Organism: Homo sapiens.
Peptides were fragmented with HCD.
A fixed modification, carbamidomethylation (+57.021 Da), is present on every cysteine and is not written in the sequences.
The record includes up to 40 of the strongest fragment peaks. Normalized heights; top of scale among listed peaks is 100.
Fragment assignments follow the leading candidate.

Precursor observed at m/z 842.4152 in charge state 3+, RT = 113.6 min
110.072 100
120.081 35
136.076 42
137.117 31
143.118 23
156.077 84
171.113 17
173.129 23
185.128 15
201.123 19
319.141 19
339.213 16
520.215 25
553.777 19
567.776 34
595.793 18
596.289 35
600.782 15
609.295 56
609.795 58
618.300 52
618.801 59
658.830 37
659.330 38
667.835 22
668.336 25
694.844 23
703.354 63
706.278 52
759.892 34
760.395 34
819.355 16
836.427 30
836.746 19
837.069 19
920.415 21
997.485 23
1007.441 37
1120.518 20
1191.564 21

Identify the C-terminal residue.
H, that is, histidine.

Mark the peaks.
156.077: y1
319.141: y2
520.215: y4
706.278: y6
819.355: y7
920.415: y8
1007.441: y9
1120.518: y10
1191.564: y11
596.289: y11++
171.113: b2
997.485: b9
567.776: b10++
618.300: b11++
667.835: b12++
703.354: b13++
759.892: b14++
609.295: b11-H2O++
658.830: b12-H2O++
694.844: b13-NH3++
143.118: a2
173.129: int LS-CO
185.128: int AL
201.123: int LS
110.072: immonium H
120.081: immonium F
136.076: immonium Y
609.795: b11-H2O++ iso1
618.801: b11++ iso1
659.330: b12-H2O++ iso1
668.336: b12++ iso1
760.395: b14++ iso1

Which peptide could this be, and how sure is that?
- GLSNHFQVNHTVALSTIGESNYH: 99%

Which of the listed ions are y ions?
y1, y2, y4, y6, y7, y8, y9, y10 and y11.

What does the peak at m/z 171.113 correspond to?
The ion b2 gives the peak at m/z 171.113; it corresponds to the first 2 residues (GL), charge 1+.